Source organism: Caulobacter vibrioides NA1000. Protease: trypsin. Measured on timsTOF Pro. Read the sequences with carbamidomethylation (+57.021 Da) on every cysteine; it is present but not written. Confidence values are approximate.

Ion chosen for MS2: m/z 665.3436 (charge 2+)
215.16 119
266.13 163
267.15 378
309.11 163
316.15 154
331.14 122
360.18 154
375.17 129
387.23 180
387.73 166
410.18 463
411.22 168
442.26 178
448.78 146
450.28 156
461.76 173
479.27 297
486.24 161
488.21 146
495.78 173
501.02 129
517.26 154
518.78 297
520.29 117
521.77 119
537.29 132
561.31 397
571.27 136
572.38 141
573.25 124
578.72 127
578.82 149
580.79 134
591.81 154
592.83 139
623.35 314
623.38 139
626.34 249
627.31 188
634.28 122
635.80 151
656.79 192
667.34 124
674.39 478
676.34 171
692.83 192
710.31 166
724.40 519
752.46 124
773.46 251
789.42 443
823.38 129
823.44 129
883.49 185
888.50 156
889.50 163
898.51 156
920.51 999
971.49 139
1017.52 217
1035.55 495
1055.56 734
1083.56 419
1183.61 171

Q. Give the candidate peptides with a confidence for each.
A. FFDPVVHQLVE
Est. probability: 0.99
Competing matches: none

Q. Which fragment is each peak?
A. 267.15 a2 | 410.18 b3 | 591.81 y10^2 | 674.39 int(PVVHQL) | 724.40 y6 | 920.51 y8 | 1017.52 y9-18 | 1035.55 y9 | 1055.56 a9 | 1083.56 b9

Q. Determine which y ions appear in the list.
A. y6, y8, y9 and y10.

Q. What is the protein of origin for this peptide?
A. TetR-family transcriptional regulator (CCNA_00337, A0A0H3C524), residues 149 to 159.